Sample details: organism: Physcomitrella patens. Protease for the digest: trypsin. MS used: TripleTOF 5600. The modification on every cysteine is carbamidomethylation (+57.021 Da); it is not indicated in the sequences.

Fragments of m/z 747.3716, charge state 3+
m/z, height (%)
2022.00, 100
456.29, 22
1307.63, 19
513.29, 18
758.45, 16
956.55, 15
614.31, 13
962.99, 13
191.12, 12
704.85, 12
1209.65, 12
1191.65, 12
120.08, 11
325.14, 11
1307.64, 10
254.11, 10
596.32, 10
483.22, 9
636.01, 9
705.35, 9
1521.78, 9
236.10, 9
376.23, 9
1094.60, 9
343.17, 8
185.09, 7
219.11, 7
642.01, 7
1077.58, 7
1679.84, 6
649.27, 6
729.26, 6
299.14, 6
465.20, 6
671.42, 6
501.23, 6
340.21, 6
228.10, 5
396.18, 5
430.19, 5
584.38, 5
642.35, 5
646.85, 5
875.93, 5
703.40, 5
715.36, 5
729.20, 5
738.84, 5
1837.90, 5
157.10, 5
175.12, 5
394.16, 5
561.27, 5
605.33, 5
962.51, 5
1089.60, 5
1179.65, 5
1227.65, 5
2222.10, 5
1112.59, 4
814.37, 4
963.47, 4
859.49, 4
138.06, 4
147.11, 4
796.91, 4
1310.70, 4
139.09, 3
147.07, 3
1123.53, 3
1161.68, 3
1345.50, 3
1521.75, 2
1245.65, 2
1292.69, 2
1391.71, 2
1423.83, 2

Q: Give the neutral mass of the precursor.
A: With 1.00728 as the proton mass, (m/z − 1.00728) × 3 = 2239.093 Da.

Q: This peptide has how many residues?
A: Residue count: 22.

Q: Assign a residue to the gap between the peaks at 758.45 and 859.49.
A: Difference 101.04, in line with threonine (T) (residue mass 101.05).

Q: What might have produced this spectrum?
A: AFPSSASAITPSS[+79.9663]PTSSKPALR (98%)

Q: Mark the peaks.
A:
- y20, 2022.00
- y4, 456.29
- y10-H3PO4^2+, 513.29
- y7, 758.45
- y9, 956.55
- y19^2+, 962.99
- a2, 191.12
- y13^2+, 704.85
- y12-H3PO4, 1209.65
- immonium F, 120.08
- y12, 1307.64
- y14, 1521.78
- int PS, 185.09
- b2, 219.11
- y16, 1679.84
- y6, 671.42
- int PSSASA, 501.23
- int PSSAS, 430.19
- y5, 584.38
- y17^2+, 875.93
- y18, 1837.90
- y1, 175.12
- b6, 561.27
- y12-H3PO4^2+, 605.33
- y20-H3PO4^2+, 962.51
- y11-H3PO4, 1112.59
- y8, 859.49
- y15^2+, 796.91
- y13-H3PO4, 1310.70
- y10, 1123.53